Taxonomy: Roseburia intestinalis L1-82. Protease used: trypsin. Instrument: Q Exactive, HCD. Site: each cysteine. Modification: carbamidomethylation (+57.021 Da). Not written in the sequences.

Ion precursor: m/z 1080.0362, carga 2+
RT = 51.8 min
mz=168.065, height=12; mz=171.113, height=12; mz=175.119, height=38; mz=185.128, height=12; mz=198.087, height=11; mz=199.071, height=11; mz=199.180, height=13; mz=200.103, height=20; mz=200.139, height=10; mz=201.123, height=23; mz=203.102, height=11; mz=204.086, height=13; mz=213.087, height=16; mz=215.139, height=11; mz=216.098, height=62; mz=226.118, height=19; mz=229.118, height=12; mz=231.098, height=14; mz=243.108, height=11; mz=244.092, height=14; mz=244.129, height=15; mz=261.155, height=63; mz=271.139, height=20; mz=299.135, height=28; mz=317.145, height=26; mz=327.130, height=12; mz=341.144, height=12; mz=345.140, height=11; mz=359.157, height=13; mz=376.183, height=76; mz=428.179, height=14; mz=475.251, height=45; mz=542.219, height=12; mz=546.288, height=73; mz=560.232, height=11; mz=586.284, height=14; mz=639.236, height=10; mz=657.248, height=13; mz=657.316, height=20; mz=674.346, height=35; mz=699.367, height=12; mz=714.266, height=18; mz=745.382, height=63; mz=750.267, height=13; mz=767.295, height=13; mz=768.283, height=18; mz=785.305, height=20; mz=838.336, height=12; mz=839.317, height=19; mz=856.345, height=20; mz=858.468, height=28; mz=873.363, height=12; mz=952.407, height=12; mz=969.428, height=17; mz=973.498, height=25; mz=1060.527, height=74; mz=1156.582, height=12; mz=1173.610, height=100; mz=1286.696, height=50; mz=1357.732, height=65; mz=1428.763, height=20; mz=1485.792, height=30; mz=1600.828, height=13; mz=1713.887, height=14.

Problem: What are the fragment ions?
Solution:
* 261.155 = y2
* 376.183 = y3
* 475.251 = y4
* 546.288 = y5
* 674.346 = y6
* 745.382 = y7
* 858.468 = y8
* 973.498 = y9
* 1060.527 = y10
* 1173.610 = y11
* 1286.696 = y12
* 1357.732 = y13
* 1428.763 = y14
* 1485.792 = y15
* 1713.887 = y17
* 216.098 = b2
* 317.145 = b3
* 560.232 = b5
* 873.363 = b9
* 244.129 = y2-NH3
* 359.157 = y3-NH3
* 657.316 = y6-NH3
* 1156.582 = y11-NH3
* 198.087 = b2-H2O
* 199.071 = b2-NH3
* 299.135 = b3-H2O
* 428.179 = b4-H2O
* 542.219 = b5-H2O
* 657.248 = b6-NH3
* 714.266 = b7-NH3
* 785.305 = b8-NH3
* 856.345 = b9-NH3
* 969.428 = b10-NH3
* 171.113 = int(AV)
* 185.128 = int(AI)
* 200.103 = int(AQ)
* 201.123 = int(LS)
* 203.102 = int(TE-CO)
* 213.087 = int(TE-H2O)
* 229.118 = int(DI)
* 231.098 = int(TE)
* 243.108 = int(NGA)
* 244.092 = int(EN)
* 271.139 = int(AQA)
* 327.130 = int(NTE-H2O)
* 345.140 = int(NTE)

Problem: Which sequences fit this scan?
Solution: TNTENNGAAILSDIAQAVDNK [firm]